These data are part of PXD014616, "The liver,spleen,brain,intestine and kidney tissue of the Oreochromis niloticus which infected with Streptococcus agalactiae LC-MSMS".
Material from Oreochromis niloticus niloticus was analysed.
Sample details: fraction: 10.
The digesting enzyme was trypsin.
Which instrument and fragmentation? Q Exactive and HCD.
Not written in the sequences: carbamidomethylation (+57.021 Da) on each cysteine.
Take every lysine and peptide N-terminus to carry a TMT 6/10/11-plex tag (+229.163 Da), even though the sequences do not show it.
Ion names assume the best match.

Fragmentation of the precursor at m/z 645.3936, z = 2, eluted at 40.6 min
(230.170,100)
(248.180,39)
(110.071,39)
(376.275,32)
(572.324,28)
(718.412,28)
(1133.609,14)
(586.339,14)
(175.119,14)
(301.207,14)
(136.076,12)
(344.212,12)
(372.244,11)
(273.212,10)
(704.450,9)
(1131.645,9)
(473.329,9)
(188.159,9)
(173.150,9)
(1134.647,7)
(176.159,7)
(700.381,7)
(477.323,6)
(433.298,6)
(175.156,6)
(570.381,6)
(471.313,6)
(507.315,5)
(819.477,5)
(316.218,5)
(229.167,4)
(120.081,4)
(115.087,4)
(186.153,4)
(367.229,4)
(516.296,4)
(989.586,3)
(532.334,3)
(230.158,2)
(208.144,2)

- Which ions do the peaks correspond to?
  376.275 = y1, 477.323 = y2, 704.450 = y4, 819.477 = y5, 989.586 = y7, 301.207 = b1, 372.244 = b2, 471.313 = b3, 586.339 = b4, 700.381 = b5, 344.212 = y4-17^2, 273.212 = a1, 230.170 = whole tag

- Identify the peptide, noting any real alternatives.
  AAVDNLTK, probability 99%

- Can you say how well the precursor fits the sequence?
  By calculation the m/z is 645.3951, which means an error of -2.3 ppm.

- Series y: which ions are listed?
  y1, y2, y4, y5 and y7.

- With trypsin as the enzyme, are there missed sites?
  None.

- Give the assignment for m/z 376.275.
  The ion y1 gives the peak at m/z 376.275; it corresponds to the last residue (K), charge 1+.